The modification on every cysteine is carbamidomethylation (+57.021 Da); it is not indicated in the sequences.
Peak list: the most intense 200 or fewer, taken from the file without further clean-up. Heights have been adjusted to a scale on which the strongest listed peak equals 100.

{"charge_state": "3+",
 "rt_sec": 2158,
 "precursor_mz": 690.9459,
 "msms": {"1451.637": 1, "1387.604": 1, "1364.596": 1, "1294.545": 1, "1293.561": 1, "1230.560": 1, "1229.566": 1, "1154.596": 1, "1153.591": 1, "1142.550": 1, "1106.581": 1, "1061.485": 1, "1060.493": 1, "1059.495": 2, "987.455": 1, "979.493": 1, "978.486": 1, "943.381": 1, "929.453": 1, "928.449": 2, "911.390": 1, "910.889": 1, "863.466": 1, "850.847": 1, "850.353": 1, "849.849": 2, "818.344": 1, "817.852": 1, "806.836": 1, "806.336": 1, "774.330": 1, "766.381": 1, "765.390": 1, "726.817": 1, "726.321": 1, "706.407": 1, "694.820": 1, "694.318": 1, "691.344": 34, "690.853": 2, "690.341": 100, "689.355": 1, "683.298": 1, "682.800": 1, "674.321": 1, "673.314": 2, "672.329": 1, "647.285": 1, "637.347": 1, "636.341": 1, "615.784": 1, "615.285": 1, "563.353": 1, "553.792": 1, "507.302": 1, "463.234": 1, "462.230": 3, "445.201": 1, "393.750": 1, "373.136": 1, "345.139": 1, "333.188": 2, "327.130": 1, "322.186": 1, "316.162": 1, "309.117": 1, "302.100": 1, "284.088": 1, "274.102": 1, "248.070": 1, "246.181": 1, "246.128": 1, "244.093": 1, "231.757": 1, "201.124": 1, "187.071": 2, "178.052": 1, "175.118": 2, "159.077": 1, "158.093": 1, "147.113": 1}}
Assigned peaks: {"175.12": "y1 +R", "322.19": "y2 +F", "507.30": "y4 +GK", "636.34": "y5 +E", "765.39": "y6 +Q(+0.98)", "928.45": "y7 +Y", "1059.50": "y8 +M", "1293.56": "y10 +SM(+15.99)", "647.29": "y10^2+", "1364.60": "y11 +A", "682.80": "y11^2+", "1451.64": "y12 +S", "726.32": "y12^2+", "806.34": "y13^2+ +C", "849.85": "y14^2+ +S", "187.07": "b2 +AD", "244.09": "b3 +G", "373.14": "b4 +E", "158.09": "y1-NH3", "1229.57": "y10-CH4SO", "615.29": "y10-CH4SO^2+", "694.32": "y12-CH4SO^2+", "774.33": "y13-CH4SO^2+", "817.85": "y14-CH4SO^2+", "159.08": "a2", "345.14": "a4", "248.07": "int SC", "274.10": "int GES", "284.09": "int DGE-H2O", "302.10": "int DGE", "615.78": "y10-CH4SO^2+ isotope", "637.35": "y5 isotope", "683.30": "y11^2+ isotope", "694.82": "y12-CH4SO^2+ isotope", "726.82": "y12^2+ isotope", "806.84": "y13^2+ isotope", "850.35": "y14^2+ isotope", "929.45": "y7 isotope", "1060.49": "y8 isotope", "1230.56": "y10-CH4SO isotope"}
Putative IDs:
#1 ADGESCSASM(+15.99)MYQ(+0.98)EGKFR | 0.95
Mods: oxidation on M10 and deamidation on Q13 | From protein: Antithrombin-III (SERPINC1, P01008) | Protein's organism: Homo sapiens | Order taken from the database: A1-D2, S9-M10, G15-K16

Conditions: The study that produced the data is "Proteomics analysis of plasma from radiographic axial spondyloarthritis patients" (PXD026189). Origin (species): Homo sapiens. Sample conditions: material: depleted plasma; treatment: adalimumab; clinical group: axial spondyloarthritis, non-responder. The protein sample was treated with trypsin for digestion. Acquisition instrument: Q Exactive HF.